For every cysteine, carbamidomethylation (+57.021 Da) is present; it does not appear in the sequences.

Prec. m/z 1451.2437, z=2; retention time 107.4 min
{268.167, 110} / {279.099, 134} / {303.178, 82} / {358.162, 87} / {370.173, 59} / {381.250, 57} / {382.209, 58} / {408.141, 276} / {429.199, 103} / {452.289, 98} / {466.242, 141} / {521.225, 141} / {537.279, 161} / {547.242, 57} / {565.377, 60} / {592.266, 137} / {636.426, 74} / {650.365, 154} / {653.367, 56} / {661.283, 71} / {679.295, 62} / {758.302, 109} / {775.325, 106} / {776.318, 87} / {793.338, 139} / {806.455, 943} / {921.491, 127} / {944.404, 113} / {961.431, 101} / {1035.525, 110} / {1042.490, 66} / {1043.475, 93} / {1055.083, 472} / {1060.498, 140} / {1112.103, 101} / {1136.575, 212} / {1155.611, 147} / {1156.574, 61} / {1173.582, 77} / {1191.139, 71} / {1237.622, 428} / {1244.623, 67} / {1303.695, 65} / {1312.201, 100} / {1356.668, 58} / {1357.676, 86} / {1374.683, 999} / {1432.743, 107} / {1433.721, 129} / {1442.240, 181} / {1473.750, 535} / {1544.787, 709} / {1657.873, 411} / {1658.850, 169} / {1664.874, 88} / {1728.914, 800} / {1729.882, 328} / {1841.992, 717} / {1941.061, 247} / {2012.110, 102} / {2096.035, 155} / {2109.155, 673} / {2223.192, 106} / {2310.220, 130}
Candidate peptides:
1. YDELASNPAVIALAVHTTNDGVLAYQR (99%)
Mods: none
Elemental formula: C128H201N35O42
Calculated monoisotopic mass: 2900.4668 Da
Error: +2.1 ppm
Bonds covered: 22 of 26
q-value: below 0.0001
Precursor neutral mass: 2900.473 Da
Fragment ions: 1374.683 (y12); 806.455 (y7); 1728.914 (y16); 1841.992 (y17); 1544.787 (y14); 2109.155 (y20); 1473.750 (y13); 1055.083 (y20(2+)); 1237.622 (y11); 1657.873 (y15); 408.141 (b3); 1941.061 (y18); 1136.575 (y10); 1442.240 (prec-H2O(2+)); 537.279 (y4); 2096.035 (b20); 650.365 (y5); 1155.611 (y22(2+)); 466.242 (y3); 521.225 (b4); 1060.498 (b10); 793.338 (b7); 592.266 (b5); 279.099 (b2); 2310.220 (y22); 944.404 (b9-NH3); 1035.525 (y9); 268.167 (int. PAV); 775.325 (b7-H2O); 2223.192 (y21); 429.199 (int. DELA); 2012.110 (y19); 1112.103 (y21(2+)); 961.431 (b9); 1312.201 (y25(2+)); 452.289 (int. PAVIA); 1043.475 (b10-NH3); 1664.874 (b16); 358.162 (int. DEL); 776.318 (b7-NH3); 1357.676 (y12-H2O 13C); 303.178 (y2); 1173.582 (b11); 1191.139 (y23(2+)); 661.283 (b6-H2O); 1244.623 (b12); 1042.490 (b10-H2O); 1303.695 (y25-NH3(2+)); 679.295 (b6); 565.377 (int. PAVIAL); 370.173 (int. ASNP); 382.209 (int. NPAV); 1356.668 (y12-H2O); 381.250 (int. PAVI)

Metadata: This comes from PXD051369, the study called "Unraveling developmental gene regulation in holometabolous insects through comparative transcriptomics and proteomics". Species: Bombyx mori. Sample conditions: material: whole animal; time: pupa, day 3 post-pupation; stage: pupa. The sample was digested using trypsin. Instrument: Orbitrap Exploris 480, HCD.